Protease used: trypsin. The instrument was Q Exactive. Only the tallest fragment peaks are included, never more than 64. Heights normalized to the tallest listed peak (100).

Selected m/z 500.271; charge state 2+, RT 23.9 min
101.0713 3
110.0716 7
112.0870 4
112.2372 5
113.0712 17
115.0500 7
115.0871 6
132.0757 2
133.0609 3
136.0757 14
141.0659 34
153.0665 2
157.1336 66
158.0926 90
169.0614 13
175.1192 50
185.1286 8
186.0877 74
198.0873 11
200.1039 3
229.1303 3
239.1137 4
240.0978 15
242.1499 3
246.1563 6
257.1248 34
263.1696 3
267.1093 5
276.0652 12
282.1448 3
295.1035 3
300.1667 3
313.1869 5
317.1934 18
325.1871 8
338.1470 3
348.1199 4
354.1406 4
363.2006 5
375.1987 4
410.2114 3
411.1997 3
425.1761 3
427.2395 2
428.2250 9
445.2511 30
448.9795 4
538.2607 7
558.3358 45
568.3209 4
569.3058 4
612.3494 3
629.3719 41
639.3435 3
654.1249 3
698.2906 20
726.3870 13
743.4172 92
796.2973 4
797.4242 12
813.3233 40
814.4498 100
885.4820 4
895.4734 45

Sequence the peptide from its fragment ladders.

With m/z 500.271 and charge 2+, the precursor has a neutral mass of 998.527 Da.

The y series is read from the C-terminus and starts from water plus a proton (19.018):
y1 175.1192: +156.1014 = R
y2 246.1563: +71.0371 = A
y3 317.1934: +71.0371 = A
y4 445.2511: +128.0577 = Q
y5 558.3358: +113.0847 = L/I
y6 629.3719: +71.0361 = A
y7 743.4172: +114.0453 = N
y8 814.4498: +71.0326 = A
Step from the final y ion to the whole peptide (MH+): 185.08 = a gap (could be A + N, or G + Q, in either order)

b series | from N-terminus | start H+ (1.007):
b2 186.0877: +185.0804 = a gap (could be A + N, or G + Q, in either order)
b3 257.1248: +71.0371 = A

So far the sequence reads {185.0804}ANALQAAR, with masses in place of the unread parts. Mass does not tell L from I, so L stands for either.

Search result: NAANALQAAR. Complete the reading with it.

- NA: calculated 185.080, observed 185.0804
The peptide's calculated mass is 998.526 Da.

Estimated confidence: very strong, 99%
What each peak is: imm. Q (101.0713), imm. R-NH3 (112.0870), int(AL-CO) (157.1336), a(2) (158.0926), b(2)-NH3 (169.0614), y(1) (175.1192), int(AL) (185.1286), b(2) (186.0877), int(QA) (200.1039), a(3) (229.1303), b(3)-H2O (239.1137), b(3)-NH3 (240.0978), int(LQ) (242.1499), y(2) (246.1563), b(3) (257.1248), y(3)-NH3 (300.1667), int(ALQ) (313.1869), y(3) (317.1934), b(4)-NH3 (354.1406), b(5)-NH3 (425.1761), y(4)-H2O (427.2395), y(4)-NH3 (428.2250), y(4) (445.2511), b(6)-NH3 (538.2607), y(5) (558.3358), y(6)-NH3 (612.3494), y(6) (629.3719), y(7)-NH3 (726.3870), y(7) (743.4172), y(8)-NH3 (797.4242), y(8) (814.4498)